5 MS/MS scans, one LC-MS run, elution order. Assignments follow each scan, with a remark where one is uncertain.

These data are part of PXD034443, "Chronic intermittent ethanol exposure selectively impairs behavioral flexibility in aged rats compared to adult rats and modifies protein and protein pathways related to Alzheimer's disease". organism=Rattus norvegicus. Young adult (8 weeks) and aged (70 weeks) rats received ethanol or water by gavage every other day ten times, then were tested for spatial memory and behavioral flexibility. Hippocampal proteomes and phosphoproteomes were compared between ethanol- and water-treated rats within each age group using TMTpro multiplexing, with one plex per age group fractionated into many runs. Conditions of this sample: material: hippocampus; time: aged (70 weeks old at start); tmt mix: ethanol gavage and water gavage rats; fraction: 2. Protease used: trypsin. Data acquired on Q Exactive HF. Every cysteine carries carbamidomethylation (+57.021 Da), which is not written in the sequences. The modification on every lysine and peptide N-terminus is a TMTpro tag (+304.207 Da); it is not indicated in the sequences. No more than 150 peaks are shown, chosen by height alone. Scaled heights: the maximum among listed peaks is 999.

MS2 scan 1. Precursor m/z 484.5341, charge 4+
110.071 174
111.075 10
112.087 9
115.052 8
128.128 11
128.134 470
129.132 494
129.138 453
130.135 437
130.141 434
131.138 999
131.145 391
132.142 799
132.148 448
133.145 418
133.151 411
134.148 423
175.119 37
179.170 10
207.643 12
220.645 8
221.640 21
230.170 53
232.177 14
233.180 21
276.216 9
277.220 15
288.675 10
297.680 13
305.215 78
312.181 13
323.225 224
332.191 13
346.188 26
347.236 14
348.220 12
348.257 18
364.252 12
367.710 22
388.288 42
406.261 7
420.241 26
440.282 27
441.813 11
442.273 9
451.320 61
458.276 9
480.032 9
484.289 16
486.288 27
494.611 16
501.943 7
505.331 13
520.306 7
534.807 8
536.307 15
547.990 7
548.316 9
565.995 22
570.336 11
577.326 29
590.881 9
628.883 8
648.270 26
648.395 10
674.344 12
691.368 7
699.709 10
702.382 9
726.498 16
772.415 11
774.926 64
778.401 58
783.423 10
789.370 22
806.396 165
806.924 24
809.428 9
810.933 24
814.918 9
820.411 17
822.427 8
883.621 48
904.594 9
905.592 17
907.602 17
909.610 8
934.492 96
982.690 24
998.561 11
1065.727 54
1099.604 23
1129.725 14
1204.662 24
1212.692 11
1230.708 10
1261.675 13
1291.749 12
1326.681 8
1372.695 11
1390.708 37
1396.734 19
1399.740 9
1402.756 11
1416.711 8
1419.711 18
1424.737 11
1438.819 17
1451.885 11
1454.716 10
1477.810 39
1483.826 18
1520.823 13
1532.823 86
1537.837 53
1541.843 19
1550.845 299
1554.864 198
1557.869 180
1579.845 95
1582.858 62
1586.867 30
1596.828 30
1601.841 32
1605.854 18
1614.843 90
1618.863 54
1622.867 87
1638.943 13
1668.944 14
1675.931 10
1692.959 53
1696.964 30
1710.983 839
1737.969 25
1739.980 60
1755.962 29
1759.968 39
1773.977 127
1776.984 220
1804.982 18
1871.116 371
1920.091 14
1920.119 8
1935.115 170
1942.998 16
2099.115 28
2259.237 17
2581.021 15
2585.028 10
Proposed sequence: DRDDM(ox)VKK
Assignment confidence: very likely, 90%
Fragment annotation: 112.087 [imm. R-NH3], 128.128 [tag reporter], 128.134 [tag reporter], 129.132 [tag reporter], 129.138 [tag reporter], 130.135 [tag reporter], 130.141 [tag reporter], 131.138 [tag reporter], 131.145 [tag reporter], 132.142 [tag reporter], 132.148 [tag reporter], 133.145 [tag reporter], 133.151 [tag reporter], 134.148 [tag reporter], 288.675 [b2^2], 305.215 [whole tag], 346.188 [b3^2], 420.241 [b1], 451.320 [y1], 480.032 [prec-H2O^4], 674.344 [b3-NH3], 691.368 [b3], 778.401 [a4], 789.370 [b4-NH3], 806.396 [b4], 883.621 [y2], 982.690 [y3], 1065.727 [y4-CH4SO], 1129.725 [y4], 1451.885 [y7-CH4SO], 1935.115 [prec]

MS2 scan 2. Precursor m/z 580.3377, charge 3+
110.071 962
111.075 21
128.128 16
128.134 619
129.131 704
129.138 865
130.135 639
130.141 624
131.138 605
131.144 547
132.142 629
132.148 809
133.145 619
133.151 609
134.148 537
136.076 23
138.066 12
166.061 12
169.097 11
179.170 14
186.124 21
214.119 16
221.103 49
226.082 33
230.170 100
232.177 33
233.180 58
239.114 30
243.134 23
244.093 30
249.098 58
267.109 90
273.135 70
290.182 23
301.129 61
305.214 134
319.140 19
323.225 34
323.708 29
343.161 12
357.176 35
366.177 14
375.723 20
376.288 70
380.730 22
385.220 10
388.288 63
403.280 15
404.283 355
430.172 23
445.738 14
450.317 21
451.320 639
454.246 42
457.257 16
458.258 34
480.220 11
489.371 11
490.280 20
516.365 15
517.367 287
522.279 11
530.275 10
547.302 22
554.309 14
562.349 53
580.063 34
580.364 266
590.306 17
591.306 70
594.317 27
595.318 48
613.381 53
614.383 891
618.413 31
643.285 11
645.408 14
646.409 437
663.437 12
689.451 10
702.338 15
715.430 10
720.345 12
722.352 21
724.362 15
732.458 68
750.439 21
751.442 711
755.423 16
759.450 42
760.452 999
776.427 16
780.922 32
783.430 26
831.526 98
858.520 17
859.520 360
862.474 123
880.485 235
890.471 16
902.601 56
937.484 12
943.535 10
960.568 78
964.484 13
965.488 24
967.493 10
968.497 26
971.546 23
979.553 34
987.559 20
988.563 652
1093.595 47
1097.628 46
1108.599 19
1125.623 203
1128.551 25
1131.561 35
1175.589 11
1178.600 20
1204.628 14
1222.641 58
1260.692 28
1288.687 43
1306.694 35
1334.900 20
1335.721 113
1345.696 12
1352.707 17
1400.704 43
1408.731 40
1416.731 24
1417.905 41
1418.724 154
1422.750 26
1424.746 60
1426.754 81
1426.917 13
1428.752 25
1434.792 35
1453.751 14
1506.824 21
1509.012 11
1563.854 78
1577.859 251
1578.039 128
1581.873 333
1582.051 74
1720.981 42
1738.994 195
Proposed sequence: VLENVEHYK
Assignment confidence: near certain, 99%
Fragment annotation: 110.071 [imm. H], 111.075 [imm. H+i], 128.128 [tag reporter], 128.134 [tag reporter], 129.131 [tag reporter], 129.138 [tag reporter], 130.135 [tag reporter], 130.141 [tag reporter], 131.138 [tag reporter], 131.144 [tag reporter], 132.142 [tag reporter], 132.148 [tag reporter], 133.145 [tag reporter], 133.151 [tag reporter], 134.148 [tag reporter], 136.076 [imm. Y], 186.124 [NV-CO internal], 214.119 [NV internal], 226.082 [EN-H2O internal], 239.114 [EH-CO internal], 243.134 [LE internal], 244.093 [EN internal], 249.098 [EH-H2O internal], 267.109 [EH internal], 273.135 [HY-CO internal], 301.129 [HY internal], 305.214 [whole tag], 343.161 [ENV internal], 357.176 [LEN internal], 366.177 [VEH internal], 376.288 [a1], 404.283 [b1], 430.172 [EHY internal], 451.320 [y1], 480.220 [NVEH internal], 489.371 [a2], 490.280 [y5^2], 517.367 [b2], 547.302 [y6^2], 554.309 [b7-H2O^2], 614.383 [y2], 618.413 [a3], 646.409 [b3], 732.458 [a4], 751.442 [y3], 760.452 [b4], 831.526 [a5], 859.520 [b5], 862.474 [y4-H2O], 880.485 [y4], 960.568 [a6], 971.546 [b6-NH3], 979.553 [y5], 988.563 [b6], 1093.595 [y6], 1097.628 [a7], 1108.599 [b7-NH3], 1125.623 [b7], 1204.628 [y7-H2O], 1222.641 [y7], 1260.692 [a8], 1288.687 [b8], 1335.721 [y8], 1738.994 [prec]

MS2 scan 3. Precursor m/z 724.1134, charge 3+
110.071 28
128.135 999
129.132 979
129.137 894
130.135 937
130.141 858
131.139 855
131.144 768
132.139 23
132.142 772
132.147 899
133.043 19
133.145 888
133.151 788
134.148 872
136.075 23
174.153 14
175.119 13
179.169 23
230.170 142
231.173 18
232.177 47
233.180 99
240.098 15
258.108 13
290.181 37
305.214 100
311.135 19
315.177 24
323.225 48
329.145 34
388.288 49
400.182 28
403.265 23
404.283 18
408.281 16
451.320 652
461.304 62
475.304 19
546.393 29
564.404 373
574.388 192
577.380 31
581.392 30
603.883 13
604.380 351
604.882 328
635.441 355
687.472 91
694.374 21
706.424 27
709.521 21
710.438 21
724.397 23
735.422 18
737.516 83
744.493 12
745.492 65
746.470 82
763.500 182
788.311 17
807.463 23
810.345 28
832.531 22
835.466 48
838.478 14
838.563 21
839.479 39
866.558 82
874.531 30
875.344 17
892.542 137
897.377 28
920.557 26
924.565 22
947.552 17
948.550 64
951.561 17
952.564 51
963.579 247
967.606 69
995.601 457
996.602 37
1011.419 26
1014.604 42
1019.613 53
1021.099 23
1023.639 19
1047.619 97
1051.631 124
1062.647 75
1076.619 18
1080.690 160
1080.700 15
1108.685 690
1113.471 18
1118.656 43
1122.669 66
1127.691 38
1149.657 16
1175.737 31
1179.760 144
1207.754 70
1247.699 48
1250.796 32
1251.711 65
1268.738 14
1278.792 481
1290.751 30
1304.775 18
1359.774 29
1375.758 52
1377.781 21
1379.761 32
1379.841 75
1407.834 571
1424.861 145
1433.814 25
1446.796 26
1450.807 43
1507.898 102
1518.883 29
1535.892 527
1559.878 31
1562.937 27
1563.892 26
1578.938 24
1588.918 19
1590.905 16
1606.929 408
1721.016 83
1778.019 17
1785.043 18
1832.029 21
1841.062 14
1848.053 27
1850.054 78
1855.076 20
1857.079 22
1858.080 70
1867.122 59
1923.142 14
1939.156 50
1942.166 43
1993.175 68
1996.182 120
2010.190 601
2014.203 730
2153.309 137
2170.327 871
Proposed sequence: KEELVAEQALK
Assignment confidence: toss-up, 55%
Not ruled out: KEELVAEQAIK, toss-up, 40%
The I/L forms fit the peaks equally well.
Fragment annotation, assuming the first: 128.135 [tag reporter], 129.132 [tag reporter], 129.137 [tag reporter], 130.135 [tag reporter], 130.141 [tag reporter], 131.139 [tag reporter], 131.144 [tag reporter], 132.139 [tag reporter], 132.142 [tag reporter], 132.147 [tag reporter], 133.145 [tag reporter], 133.151 [tag reporter], 134.148 [tag reporter], 240.098 [EQ-H2O internal], 258.108 [EQ internal], 305.214 [whole tag], 311.135 [AEQ-H2O internal], 329.145 [AEQ internal], 400.182 [AEQA internal], 451.320 [y1], 546.393 [y2-H2O], 564.404 [y2], 604.380 [b5^2], 604.882 [b5^2+i], 635.441 [y3], 709.521 [a1], 737.516 [b1], 745.492 [y4-H2O], 746.470 [y4-NH3], 763.500 [y4], 838.563 [a2], 866.558 [b2], 874.531 [y5-H2O], 892.542 [y5], 963.579 [y6], 967.606 [a3], 995.601 [b3], 996.602 [b3+i], 1062.647 [y7], 1080.690 [a4], 1108.685 [b4], 1175.737 [y8], 1179.760 [a5], 1207.754 [b5], 1250.796 [a6], 1278.792 [b6], 1304.775 [y9], 1379.841 [a7], 1407.834 [b7], 1433.814 [y10], 1507.898 [a8], 1535.892 [b8], 1578.938 [a9], 1588.918 [b9-H2O], 1606.929 [b9], 2170.327 [prec]

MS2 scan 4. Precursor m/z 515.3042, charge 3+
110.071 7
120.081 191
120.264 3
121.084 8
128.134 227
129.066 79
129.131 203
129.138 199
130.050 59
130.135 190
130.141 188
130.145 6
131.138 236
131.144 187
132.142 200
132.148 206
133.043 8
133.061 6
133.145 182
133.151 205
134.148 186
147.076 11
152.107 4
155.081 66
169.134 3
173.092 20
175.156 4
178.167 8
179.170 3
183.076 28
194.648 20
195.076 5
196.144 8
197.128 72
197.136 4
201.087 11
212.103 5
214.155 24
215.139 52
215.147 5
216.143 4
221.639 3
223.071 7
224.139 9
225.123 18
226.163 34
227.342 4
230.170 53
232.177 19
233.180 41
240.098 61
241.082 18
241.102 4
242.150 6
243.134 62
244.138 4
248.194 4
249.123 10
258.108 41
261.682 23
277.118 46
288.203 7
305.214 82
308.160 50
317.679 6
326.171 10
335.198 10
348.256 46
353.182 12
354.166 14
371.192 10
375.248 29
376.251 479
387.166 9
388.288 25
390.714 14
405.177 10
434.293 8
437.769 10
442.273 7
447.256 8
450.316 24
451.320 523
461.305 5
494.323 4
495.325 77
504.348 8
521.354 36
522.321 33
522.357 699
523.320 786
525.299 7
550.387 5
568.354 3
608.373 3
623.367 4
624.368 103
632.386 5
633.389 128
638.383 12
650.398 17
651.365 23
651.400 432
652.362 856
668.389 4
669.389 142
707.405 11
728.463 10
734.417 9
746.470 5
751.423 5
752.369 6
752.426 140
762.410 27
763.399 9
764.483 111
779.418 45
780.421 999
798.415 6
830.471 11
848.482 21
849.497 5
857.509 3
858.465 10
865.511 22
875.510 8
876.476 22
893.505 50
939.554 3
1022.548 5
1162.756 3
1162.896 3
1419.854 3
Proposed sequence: AFEQLEAK
Assignment confidence: near certain, 99%
Fragment annotation: 120.081 [imm. F], 121.084 [imm. F+i], 128.134 [tag reporter], 129.131 [tag reporter], 129.138 [tag reporter], 130.135 [tag reporter], 130.141 [tag reporter], 130.145 [tag reporter], 131.138 [tag reporter], 131.144 [tag reporter], 132.142 [tag reporter], 132.148 [tag reporter], 133.145 [tag reporter], 133.151 [tag reporter], 134.148 [tag reporter], 173.092 [EA-CO internal], 183.076 [EA-H2O internal], 201.087 [EA internal], 214.155 [QL-CO internal], 215.139 [LE-CO internal], 216.143 [LE-CO internal+i], 225.123 [LE-H2O internal], 226.163 [y1^2], 240.098 [EQ-H2O internal], 241.102 [EQ-H2O internal+i], 242.150 [QL internal], 243.134 [LE internal], 244.138 [LE internal+i], 249.123 [FE-CO internal], 258.108 [EQ internal], 261.682 [y2^2], 277.118 [FE internal], 305.214 [whole tag], 348.256 [a1], 353.182 [EQL-H2O internal], 371.192 [EQL internal], 376.251 [b1], 387.166 [FEQ-H2O internal], 405.177 [FEQ internal], 434.293 [y1-NH3], 437.769 [y5-H2O^2], 451.320 [y1], 495.325 [a2], 504.348 [y2-H2O], 522.357 [y2], 523.320 [b2], 624.368 [a3], 633.389 [y3-H2O], 651.400 [y3], 652.362 [b3], 746.470 [y4-H2O], 752.426 [a4], 762.410 [b4-H2O], 763.399 [b4-NH3], 764.483 [y4], 780.421 [b4], 865.511 [a5], 876.476 [b5-NH3], 893.505 [b5], 1022.548 [b6]

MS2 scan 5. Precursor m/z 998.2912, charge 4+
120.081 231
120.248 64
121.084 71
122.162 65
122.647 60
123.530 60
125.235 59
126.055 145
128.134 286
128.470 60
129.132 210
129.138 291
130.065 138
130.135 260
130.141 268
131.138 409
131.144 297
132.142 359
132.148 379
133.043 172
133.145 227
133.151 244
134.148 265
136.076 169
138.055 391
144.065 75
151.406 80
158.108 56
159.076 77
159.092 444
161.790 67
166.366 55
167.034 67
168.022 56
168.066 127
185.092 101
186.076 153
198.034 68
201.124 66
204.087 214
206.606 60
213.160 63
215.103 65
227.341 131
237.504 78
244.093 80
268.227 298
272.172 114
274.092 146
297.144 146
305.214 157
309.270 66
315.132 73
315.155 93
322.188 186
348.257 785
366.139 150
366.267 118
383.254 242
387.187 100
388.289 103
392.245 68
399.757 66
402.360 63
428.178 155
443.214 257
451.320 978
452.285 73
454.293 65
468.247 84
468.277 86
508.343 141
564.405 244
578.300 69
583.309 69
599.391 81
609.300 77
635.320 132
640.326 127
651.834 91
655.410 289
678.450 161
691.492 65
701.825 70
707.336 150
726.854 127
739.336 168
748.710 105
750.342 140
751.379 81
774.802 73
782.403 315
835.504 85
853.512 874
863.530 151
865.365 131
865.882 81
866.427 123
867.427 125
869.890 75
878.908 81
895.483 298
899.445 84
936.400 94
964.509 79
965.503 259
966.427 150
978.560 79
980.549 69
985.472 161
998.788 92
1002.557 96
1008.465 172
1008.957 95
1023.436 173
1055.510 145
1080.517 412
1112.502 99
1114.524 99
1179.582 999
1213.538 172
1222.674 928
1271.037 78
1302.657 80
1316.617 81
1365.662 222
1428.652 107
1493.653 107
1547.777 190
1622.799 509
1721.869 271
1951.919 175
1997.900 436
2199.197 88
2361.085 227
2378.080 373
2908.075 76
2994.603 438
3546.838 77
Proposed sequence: YDGPEVDVWSLGVILYTLVSGSLPFDGQNLK
Assignment confidence: near certain, 99%
Fragment annotation: 120.081 [imm. F], 128.134 [tag reporter], 129.132 [tag reporter], 129.138 [tag reporter], 130.135 [tag reporter], 130.141 [tag reporter], 131.138 [tag reporter], 131.144 [tag reporter], 132.142 [tag reporter], 132.148 [tag reporter], 133.145 [tag reporter], 133.151 [tag reporter], 134.148 [tag reporter], 136.076 [imm. Y], 159.092 [imm. W], 305.214 [whole tag], 443.214 [EVDV internal], 451.320 [y1], 468.277 [b1], 564.405 [y2], 583.309 [b2], 640.326 [b3], 678.450 [y3], 863.530 [y5], 866.427 [b5], 867.427 [b5+i], 965.503 [b6], 978.560 [y6], 1080.517 [b7], 1179.582 [b8], 1222.674 [y8], 1365.662 [b9], 1547.777 [b11-H2O], 1622.799 [b12], 1721.869 [b13], 2994.603 [b25-H2O]